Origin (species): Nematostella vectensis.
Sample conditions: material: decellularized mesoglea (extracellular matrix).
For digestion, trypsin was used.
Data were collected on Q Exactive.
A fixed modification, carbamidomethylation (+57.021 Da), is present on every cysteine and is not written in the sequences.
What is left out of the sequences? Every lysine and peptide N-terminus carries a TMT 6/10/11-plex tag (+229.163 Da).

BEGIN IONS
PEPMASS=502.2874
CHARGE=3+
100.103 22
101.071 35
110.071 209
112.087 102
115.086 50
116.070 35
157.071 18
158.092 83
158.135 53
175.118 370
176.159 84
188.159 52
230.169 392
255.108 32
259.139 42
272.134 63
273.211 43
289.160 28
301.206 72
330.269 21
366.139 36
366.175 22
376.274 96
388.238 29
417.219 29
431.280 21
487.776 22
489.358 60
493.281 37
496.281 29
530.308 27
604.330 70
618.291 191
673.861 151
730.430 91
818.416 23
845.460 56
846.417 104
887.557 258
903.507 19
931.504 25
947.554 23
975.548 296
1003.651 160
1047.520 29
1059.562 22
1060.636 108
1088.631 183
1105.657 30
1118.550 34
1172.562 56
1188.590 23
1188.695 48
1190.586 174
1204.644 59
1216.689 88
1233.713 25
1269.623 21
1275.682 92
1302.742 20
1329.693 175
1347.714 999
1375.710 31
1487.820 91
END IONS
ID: ASDDKLQNR (secure, 99%)
Modified residues: only the fixed ones
Monoisotopic mass: 1503.8411 Da
Error: -0.5 ppm
Matched intensity: 43%
Bond coverage: 7 of 8
Neutral mass: 1503.840 Da
Specificity: one end was not made by the enzyme
Ions assigned: immonium Q (101.071), immonium R-NH3 (112.087), y1-NH3 (158.092), y1 (175.118), cleaved tag (230.169), y2-NH3 (272.134), a1 (273.211), y2 (289.160), b1 (301.206), b2 (388.238), y3 (417.219), y6-NH3(2+) (493.281), parent-H2O(3+) (496.281), y4 (530.308), b4 (618.291), y5 (887.557), a5 (947.554), b5 (975.548), a6 (1060.636), b6 (1088.631), a7 (1188.695), y8 (1204.644), b7 (1216.689)